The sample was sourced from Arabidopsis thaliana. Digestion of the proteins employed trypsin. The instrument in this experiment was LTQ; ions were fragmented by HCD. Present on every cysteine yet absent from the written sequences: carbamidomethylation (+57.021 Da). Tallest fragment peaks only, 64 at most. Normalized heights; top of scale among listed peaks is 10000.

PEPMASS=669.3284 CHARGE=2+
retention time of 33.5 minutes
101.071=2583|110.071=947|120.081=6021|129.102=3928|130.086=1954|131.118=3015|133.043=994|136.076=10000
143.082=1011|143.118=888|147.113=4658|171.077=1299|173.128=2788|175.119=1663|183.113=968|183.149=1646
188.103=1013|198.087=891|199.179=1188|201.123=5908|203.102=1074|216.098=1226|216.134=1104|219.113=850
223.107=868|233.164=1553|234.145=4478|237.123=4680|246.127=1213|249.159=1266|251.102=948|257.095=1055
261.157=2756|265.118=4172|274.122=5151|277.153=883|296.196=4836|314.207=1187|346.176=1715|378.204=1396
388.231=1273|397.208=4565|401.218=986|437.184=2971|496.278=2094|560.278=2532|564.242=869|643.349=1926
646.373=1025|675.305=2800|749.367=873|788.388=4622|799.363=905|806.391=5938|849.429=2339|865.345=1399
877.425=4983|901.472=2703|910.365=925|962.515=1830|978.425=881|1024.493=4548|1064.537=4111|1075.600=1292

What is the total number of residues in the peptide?
11 residues long.

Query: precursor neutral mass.
1336.642 Da, calculated as (m/z − 1.00728) × 2.

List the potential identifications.
LCYILDGDNVR (firm, 99%)

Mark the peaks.
175.119 -> y1; 388.231 -> y3; 560.278 -> y5; 675.305 -> y6; 788.388 -> y7; 901.472 -> y8; 1064.537 -> y9; 274.122 -> b2; 437.184 -> b3; 246.127 -> a2; 133.043 -> imm. C(cam); 136.076 -> imm. Y

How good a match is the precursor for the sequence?
The m/z calculates to 669.3295, so the error is -1.7 ppm.

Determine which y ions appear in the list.
y1, y3, y5, y6, y7, y8 and y9.

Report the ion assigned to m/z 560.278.
The annotation at m/z 560.278 is y5, which stands for the last 5 residues (GDNVR), charge 1+.